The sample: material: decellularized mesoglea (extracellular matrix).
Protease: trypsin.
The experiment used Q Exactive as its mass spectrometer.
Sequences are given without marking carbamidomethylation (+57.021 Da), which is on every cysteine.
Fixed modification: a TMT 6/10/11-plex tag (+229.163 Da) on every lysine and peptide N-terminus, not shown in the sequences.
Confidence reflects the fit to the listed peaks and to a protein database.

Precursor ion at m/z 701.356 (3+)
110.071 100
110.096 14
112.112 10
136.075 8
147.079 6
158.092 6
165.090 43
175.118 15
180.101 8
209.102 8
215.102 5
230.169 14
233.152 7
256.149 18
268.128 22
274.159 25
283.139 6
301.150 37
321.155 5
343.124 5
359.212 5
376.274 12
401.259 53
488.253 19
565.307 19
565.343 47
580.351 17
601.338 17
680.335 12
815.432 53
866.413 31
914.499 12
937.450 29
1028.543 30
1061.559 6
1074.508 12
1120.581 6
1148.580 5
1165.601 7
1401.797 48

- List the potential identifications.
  {"EEIVDVNHAWDVQYR": "almost certain"}

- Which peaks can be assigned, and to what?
  175.118  y1
565.307  y4
680.335  y5
866.413  y6
937.450  y7
1074.508  y8
359.212  b1
488.253  b2
601.338  b3
815.432  b5
914.499  b6
1028.543  b7
1165.601  b8
158.092  y1-NH3
321.155  y2-NH3
1148.580  b8-NH3
209.102  internal-HA
215.102  internal-VD
110.071  Imm-H
136.075  Imm-Y
230.169  tag ion

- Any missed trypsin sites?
  Zero missed sites.

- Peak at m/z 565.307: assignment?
  m/z 565.307 is labelled y4, which refers to the last 4 residues (VQYR), charge 1+.